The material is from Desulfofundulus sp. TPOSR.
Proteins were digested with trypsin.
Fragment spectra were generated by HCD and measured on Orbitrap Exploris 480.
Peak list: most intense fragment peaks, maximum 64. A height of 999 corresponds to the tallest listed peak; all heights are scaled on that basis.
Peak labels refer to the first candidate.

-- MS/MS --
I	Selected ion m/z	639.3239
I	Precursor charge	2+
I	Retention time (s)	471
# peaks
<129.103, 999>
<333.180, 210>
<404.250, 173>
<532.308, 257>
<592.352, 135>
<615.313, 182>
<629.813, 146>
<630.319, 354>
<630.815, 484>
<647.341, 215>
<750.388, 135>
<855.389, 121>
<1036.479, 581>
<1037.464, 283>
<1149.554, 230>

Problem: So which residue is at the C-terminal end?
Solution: Lysine, i.e. K.

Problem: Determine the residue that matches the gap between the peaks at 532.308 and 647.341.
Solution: Here the gap is 115.033, a match for asparagine (N) with deamidation with its residue mass of 115.027.

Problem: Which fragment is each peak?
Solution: 333.180 is y_3 +GEK; 532.308 is y_5 +AK; 647.341 is y_6 +N(+0.98); 1149.554 is y_10; 129.103 is y_1-H2O; 630.319 is p-H2O^2; 630.815 is p-NH3^2

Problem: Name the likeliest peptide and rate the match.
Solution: KIEEMN(+0.98)AKGEK (98%)

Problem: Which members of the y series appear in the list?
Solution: y3, y5, y6 and y10.

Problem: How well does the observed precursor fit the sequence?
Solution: The deviation from the calculated m/z of 639.3239 is 0.0 ppm.

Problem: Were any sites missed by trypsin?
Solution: 2, C-terminal to K1 and K8.

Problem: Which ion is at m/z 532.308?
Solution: The annotation at m/z 532.308 is y_5, which stands for the last 5 residues (AKGEK), charge 1+.